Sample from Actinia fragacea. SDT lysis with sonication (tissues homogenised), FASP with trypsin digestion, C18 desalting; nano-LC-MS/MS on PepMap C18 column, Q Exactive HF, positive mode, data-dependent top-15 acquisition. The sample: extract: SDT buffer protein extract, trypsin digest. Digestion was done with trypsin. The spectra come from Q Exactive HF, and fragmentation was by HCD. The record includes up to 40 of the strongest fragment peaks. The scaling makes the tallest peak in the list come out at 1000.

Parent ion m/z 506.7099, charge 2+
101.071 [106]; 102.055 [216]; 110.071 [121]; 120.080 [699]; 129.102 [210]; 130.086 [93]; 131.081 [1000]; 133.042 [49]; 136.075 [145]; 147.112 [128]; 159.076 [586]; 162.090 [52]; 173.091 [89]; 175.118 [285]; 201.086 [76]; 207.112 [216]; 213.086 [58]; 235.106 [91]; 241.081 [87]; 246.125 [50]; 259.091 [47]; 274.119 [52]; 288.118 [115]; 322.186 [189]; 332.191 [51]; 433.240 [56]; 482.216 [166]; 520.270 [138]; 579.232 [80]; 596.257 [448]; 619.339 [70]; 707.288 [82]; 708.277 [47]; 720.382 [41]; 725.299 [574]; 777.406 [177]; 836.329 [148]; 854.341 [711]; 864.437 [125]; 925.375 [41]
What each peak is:
175.118: y1+ +R
322.186: y2+ +F
482.216: y3+ +C(cam)
596.257: y4+ +N
725.299: y5+ +E
854.341: y6+ +E
925.375: y7+ +A
159.076: b2+ +SA
288.118: b3+ +E
579.232: y4-NH3+
707.288: y5-H2O+
708.277: y5-NH3+
836.329: y6-H2O+
131.081: a2+
173.091: int(AE-CO)
201.086: int(AE)
241.081: int(EE-H2O)
259.091: int(EE)
102.055: Imm-E
120.080: Imm-F
133.042: Imm-C(cam)
Top hit: SAEENC(cam)FR [99%]
Backbone bonds with an ion: 7 of 7
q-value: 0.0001
Source protein: Uncharacterized protein LOC116301762 (LOC116301762, A0A6P8IJX0)
Position in protein: 477-484
Specificity: one end was not made by the enzyme